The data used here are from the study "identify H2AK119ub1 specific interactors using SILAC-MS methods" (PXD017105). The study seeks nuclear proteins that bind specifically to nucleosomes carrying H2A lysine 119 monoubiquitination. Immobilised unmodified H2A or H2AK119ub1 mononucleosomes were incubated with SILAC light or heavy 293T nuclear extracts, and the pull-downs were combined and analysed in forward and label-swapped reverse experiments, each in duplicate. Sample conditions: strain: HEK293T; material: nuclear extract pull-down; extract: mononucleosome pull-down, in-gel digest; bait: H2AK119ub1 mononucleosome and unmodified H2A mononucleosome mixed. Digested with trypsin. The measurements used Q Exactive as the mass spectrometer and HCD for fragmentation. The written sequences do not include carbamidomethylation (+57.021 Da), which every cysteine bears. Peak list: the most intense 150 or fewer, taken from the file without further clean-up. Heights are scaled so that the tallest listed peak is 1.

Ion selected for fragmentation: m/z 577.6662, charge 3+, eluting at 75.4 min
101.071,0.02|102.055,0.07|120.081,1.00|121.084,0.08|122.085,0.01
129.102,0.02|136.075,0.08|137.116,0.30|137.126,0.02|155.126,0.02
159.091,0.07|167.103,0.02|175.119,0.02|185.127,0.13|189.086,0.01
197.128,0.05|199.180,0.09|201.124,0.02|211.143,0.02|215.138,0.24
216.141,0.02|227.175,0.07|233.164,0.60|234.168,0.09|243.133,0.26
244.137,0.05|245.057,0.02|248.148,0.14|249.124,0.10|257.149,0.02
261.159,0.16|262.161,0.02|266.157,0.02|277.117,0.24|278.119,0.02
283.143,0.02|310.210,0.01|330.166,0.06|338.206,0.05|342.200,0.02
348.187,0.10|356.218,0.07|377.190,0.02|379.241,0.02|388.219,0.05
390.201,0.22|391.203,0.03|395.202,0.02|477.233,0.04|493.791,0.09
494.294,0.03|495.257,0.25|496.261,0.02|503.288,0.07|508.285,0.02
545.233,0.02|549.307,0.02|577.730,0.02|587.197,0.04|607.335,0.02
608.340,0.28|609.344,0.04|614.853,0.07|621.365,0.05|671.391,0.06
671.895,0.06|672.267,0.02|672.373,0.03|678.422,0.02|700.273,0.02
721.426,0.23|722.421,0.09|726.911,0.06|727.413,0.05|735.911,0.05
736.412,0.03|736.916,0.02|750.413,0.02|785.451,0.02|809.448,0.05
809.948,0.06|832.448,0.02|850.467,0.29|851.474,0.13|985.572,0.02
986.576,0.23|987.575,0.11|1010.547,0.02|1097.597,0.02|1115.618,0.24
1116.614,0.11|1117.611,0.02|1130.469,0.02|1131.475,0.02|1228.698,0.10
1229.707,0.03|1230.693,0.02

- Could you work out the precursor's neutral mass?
  From (m/z − 1.00728) × 3 we get 1729.977 Da.

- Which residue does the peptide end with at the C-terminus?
  Arginine (R)

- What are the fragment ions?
  102.055: imm(E)
120.081: imm(F)
121.084: imm(F) isotope
136.075: imm(Y)
185.127: y1
199.180: int. LL-CO
215.138: int. EL-CO
216.141: int. EL-CO isotope
227.175: int. LL
233.164: a2
234.168: a2 isotope
243.133: int. EL
244.137: int. EL isotope
248.148: int. EK[Label:13C(6)15N(2)]-H2O
249.124: int. FE-CO
261.159: b2
262.161: b2 isotope
266.157: int. EK[Label:13C(6)15N(2)]
277.117: int. FE
278.119: int. FE isotope
338.206: int. ELL-H2O
348.187: y2
356.218: int. ELL
377.190: int. EK[Label:13C(6)15N(2)]E-H2O
379.241: int. LEK[Label:13C(6)15N(2)]
390.201: b3
391.203: b3 isotope
395.202: int. EK[Label:13C(6)15N(2)]E
493.791: y7^2+
494.294: y7^2+ isotope
495.257: y3
496.261: y3 isotope
503.288: b4
508.285: int. LEK[Label:13C(6)15N(2)]E
549.307: y8-H2O^2+
608.340: y4
609.344: y4 isotope
614.853: y9^2+
671.391: y10^2+
671.895: y10^2+ isotope
721.426: y5
726.911: y11-H2O^2+
727.413: y11-H2O^2+ isotope
735.911: y11^2+
736.412: y11^2+ isotope
736.916: y11^2+ 2nd isotope
809.448: y12^2+
809.948: y12^2+ isotope
832.448: y6-H2O
850.467: y6
851.474: y6 isotope
986.576: y7
987.575: y7 isotope
1097.597: y8-H2O
1115.618: y8
1116.614: y8 isotope
1117.611: y8 2nd isotope
1228.698: y9
1229.707: y9 isotope

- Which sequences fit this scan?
  LFELLEK[Label:13C(6)15N(2)]EILFYR[Label:13C(6)15N(4)] (secure)

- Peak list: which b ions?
  b2, b3 and b4.

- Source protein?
  SWI/SNF-related matrix-associated actin-dependent regulator of chromatin subfamily A member 5 (SMARCA5, O60264), residues 781 to 793.